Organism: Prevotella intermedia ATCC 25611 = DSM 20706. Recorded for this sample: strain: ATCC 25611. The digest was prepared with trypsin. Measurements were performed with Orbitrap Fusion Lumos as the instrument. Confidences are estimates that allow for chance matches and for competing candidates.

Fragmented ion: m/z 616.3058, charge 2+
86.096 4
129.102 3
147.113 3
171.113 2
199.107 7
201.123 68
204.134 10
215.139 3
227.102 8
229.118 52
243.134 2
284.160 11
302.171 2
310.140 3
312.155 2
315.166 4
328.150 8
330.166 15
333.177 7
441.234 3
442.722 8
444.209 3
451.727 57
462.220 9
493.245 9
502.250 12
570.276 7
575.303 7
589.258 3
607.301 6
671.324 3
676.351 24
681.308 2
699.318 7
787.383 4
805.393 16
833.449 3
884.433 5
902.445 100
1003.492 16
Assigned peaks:
y(1)	147.113
y(2)	204.134
y(3)	333.177
y(4)	462.220
y(5)	575.303
y(6)	676.351
y(7)	805.393
y(8)	902.445
y(8)^2+	451.727
y(9)	1003.492
y(9)^2+	502.250
b(2)	229.118
b(3)	330.166
y(1)-H2O	129.102
y(3)-H2O	315.166
y(4)-H2O	444.209
y(7)-H2O	787.383
y(8)-H2O	884.433
y(8)-H2O^2+	442.722
y(9)-H2O^2+	493.245
b(3)-H2O	312.155
a(2)	201.123
a(3)	302.171
parent-H2O^2+	607.301
internal TP-CO	171.113
internal TP	199.107
internal LT	215.139
internal PE	227.102
internal LE	243.134
internal TPE-H2O	310.140
internal TPE	328.150
internal LTPE	441.234
internal PETLE	570.276
internal PETLEE	699.318
immonium L/I	86.096
Top candidate: DLTPETLEEGK (prob. 99%)
PTMs: none
Elemental formula: C52H86N12O22
Calculated monoisotopic mass: 1230.5980 Da
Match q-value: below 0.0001
Precursor neutral mass: 1230.597 Da